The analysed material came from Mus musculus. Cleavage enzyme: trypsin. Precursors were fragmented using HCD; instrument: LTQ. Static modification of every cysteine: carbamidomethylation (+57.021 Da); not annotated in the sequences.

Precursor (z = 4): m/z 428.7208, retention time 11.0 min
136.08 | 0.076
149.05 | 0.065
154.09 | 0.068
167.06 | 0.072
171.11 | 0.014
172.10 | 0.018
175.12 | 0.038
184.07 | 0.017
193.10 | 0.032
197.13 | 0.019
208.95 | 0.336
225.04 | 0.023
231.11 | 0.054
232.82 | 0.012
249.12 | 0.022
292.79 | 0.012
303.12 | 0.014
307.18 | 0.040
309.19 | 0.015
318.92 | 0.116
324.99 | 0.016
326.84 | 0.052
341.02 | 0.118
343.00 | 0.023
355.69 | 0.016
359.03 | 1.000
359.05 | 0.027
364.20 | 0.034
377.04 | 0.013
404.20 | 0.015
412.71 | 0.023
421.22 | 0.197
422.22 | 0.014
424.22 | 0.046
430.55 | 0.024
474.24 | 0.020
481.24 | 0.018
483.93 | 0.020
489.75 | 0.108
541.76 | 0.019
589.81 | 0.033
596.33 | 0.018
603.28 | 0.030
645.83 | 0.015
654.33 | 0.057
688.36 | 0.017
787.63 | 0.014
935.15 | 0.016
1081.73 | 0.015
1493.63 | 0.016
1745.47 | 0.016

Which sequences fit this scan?
EFKESLHNNPANRR
ID confidence: 0.99
Close rivals: none in contention

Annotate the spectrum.
175.12 y1, 307.18 y5^2+, 364.20 y6^2+, 421.22 y7^2+, 489.75 y8^2+, 326.84 y8^3+, 589.81 y10^2+, 654.33 y11^2+, 596.33 y5-NH3, 355.69 y6-NH3^2+, 412.71 y7-NH3^2+, 481.24 y8-NH3^2+, 603.28 b5-H2O, 249.12 a2, 424.22 parent-H2O^4+

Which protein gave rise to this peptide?
Voltage-dependent calcium channel gamma-3 subunit (Cacng3, Q9JJV5), residues 298 to 311.